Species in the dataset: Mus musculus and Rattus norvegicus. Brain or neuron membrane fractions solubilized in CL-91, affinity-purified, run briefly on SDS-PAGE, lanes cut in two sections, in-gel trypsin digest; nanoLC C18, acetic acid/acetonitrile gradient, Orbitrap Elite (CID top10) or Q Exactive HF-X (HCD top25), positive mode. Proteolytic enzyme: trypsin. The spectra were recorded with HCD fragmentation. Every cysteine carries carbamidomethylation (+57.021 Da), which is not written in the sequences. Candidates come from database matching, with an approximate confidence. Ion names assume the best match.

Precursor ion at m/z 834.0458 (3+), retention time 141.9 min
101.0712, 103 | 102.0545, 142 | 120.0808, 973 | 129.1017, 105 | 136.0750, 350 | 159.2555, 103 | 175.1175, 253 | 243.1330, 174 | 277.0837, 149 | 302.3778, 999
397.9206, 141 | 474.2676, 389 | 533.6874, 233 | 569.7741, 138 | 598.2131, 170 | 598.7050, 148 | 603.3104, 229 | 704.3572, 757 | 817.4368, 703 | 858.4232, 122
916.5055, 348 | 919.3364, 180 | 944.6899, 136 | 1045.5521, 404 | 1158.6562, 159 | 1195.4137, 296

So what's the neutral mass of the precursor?
2499.116 Da, i.e. (m/z − 1.00728) × 3.

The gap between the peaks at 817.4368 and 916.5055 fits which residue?
Difference 99.0687, in line with valine (V) (residue mass 99.0684).

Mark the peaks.
175.1175 y1; 474.2676 y4; 603.3104 y5; 704.3572 y6; 817.4368 y7; 916.5055 y8; 1045.5521 y9; 1158.6562 y10; 919.3364 b8; 1195.4137 b10; 243.1330 internal LE; 277.0837 internal M[Oxidation]E; 102.0545 immonium E; 120.0808 immonium F; 136.0750 immonium Y

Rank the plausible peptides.
NPEGDENYM[Oxidation]EFLEVLTEGLER (confidence 0.99)

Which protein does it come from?
Solute carrier family 12 member 6 (Slc12a6, Q924N4, Mus musculus), residues 1114 to 1134; the same sequence is also encoded elsewhere (other genes: 1).

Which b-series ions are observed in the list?
b8 and b10.